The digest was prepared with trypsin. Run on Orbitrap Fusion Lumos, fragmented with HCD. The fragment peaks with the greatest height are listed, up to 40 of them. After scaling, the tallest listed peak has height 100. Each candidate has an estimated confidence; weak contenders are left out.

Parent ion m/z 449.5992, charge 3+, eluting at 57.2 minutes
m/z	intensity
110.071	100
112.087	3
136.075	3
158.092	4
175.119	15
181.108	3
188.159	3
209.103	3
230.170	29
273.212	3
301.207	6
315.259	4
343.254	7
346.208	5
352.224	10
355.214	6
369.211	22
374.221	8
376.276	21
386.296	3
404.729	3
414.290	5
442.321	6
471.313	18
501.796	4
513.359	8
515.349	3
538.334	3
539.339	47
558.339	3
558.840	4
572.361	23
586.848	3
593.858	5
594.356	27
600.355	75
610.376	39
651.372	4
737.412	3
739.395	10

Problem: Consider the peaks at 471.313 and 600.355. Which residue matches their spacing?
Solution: Observed 129.042, residue mass 129.043, matched to glutamate (E).

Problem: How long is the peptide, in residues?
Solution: 8 amino acid residues.

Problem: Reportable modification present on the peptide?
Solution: Yes, it carries a TMT 6/10/11-plex tag on the N-terminus and a TMT 6/10/11-plex tag on K8.

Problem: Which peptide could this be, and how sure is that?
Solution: [TMT6plex]-ALGEHAYK[TMT6plex], confident

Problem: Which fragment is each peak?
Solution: immonium H = 110.071, b4 = 600.355, y2 = 539.339, y3 = 610.376, whole tag = 230.170, a4 = 572.361, b5(2+) = 369.211, y1 = 376.276, b3 = 471.313, y4(2+) = 374.221, b1 = 301.207, b2 = 414.290, b6(2+) = 404.729, a1 = 273.212, b5 = 737.412, immonium Y = 136.075, internal HA-CO = 181.108, internal HA = 209.103, a2 = 386.296

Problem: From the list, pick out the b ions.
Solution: b1, b2, b3, b4, b5 and b6.

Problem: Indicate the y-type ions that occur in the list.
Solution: y1, y2, y3 and y4.

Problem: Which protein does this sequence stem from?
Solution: 3-oxoacyl-[acyl-carrier-protein] synthase 2 (Synpcc7942_0537, Q31QV0), residues 325 to 332.

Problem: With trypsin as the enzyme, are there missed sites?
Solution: No site was missed.